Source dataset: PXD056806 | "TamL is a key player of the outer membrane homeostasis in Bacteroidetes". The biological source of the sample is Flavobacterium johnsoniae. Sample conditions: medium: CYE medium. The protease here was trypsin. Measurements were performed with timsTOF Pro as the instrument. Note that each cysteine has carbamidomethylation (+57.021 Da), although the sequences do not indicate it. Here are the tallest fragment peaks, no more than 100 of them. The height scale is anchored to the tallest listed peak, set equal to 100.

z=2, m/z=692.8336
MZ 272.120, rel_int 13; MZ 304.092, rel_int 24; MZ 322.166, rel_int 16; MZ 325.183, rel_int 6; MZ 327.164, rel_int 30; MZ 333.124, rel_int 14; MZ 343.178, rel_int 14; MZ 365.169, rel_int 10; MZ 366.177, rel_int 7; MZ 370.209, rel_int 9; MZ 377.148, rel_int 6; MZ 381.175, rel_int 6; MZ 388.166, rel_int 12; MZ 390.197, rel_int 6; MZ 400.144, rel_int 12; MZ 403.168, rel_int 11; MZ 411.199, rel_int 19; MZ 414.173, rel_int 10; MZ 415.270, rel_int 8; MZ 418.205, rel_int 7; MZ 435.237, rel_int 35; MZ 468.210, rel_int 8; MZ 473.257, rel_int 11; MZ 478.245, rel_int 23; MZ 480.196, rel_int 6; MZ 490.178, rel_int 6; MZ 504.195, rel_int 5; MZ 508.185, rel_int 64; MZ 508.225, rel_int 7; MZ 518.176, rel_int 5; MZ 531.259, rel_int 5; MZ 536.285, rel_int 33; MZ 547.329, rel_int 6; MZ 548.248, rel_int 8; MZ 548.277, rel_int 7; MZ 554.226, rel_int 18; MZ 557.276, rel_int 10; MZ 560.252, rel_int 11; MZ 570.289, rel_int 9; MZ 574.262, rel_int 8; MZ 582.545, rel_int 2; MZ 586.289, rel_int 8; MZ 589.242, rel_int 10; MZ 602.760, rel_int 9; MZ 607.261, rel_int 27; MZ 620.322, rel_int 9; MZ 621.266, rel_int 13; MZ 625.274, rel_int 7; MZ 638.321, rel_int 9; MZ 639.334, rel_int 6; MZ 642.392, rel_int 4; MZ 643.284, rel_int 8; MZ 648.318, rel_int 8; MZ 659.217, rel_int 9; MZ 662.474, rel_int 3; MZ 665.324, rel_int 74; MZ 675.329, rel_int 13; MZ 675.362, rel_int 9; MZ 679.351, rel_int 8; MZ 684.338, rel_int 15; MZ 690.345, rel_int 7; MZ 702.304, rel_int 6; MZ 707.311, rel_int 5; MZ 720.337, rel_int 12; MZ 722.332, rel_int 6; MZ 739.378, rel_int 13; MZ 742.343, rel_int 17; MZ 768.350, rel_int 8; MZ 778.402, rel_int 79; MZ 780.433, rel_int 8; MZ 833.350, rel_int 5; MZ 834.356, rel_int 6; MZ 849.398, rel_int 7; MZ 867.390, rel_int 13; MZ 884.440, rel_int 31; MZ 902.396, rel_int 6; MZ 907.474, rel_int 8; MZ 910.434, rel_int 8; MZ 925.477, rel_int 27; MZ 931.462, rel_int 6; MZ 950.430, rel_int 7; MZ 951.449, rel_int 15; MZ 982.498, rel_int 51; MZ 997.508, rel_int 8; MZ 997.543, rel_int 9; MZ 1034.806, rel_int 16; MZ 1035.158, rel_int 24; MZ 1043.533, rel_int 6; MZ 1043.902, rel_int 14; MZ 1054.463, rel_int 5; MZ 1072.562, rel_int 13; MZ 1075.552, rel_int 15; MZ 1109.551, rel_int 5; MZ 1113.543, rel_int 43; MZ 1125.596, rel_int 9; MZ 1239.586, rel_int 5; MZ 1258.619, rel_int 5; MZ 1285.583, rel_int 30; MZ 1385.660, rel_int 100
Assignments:
- y3, 435.237
- y4, 536.285
- y5, 665.324
- y6, 778.402
- y7, 925.477
- y8, 982.498
- y9, 1113.543
- y9++, 557.276
- y11, 1285.583
- b3, 272.120
- b4, 403.168
- b6, 607.261
- b7, 720.337
- b9, 950.430
- y3-NH3, 418.205
- y7-H2O, 907.474
- y9-H2O++, 548.277
- b6-H2O, 589.242
Call: VN(+0.98)GMGFIETPYR (confident)
Mods: deamidation on N2; Chemical formula: C62H93N15O19S; Error: +2.4 ppm; Precursor neutral mass: 1383.653 Da; Residues whose order the peaks leave open: N2-G3, P10-R12